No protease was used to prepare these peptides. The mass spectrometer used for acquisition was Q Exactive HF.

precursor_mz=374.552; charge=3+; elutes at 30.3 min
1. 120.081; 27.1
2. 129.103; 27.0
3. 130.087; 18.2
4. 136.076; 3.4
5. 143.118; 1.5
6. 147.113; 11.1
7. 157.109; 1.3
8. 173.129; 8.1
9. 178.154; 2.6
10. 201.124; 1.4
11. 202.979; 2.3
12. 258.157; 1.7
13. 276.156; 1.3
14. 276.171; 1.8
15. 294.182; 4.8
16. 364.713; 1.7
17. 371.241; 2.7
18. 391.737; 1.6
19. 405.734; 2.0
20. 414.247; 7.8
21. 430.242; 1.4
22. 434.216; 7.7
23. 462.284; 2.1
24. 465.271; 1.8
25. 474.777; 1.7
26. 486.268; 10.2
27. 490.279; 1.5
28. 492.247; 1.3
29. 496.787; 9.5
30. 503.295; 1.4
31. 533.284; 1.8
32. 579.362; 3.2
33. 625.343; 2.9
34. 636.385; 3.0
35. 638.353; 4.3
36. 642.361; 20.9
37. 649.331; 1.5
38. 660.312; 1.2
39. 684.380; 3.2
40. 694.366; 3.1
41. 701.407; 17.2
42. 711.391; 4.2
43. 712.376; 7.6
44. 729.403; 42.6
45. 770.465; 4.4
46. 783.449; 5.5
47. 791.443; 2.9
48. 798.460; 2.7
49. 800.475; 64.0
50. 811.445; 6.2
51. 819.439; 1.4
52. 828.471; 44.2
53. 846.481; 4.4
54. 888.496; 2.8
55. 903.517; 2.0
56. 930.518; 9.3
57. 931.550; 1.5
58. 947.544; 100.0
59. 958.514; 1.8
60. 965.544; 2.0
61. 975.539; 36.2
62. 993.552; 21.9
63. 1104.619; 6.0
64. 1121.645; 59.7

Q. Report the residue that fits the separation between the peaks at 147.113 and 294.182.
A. With a residue mass of 147.068, phenylalanine (F) matches the gap of 147.069.

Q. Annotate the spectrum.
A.
147.113  y1 +K
294.182  y2 +F
636.385  y5 +RSV
965.544  y8 +TID
258.157  b2 +RT
371.241  b3 +I
486.268  b4 +D
729.403  b6 +RS
828.471  b7 +V
975.539  b8 +F
129.103  y1-H2O
130.087  y1-NH3
276.171  y2-H2O
846.481  y7-H2O
625.343  b5-NH3
711.391  b6-H2O
712.376  b6-NH3
811.445  b7-NH3
405.734  b7-H2O++
958.514  b8-NH3
701.407  a6
800.475  a7
947.544  a8
1121.645  parent
490.279  int RSVF
120.081  imm F

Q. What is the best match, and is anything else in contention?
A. RTIDRSVFK, 99%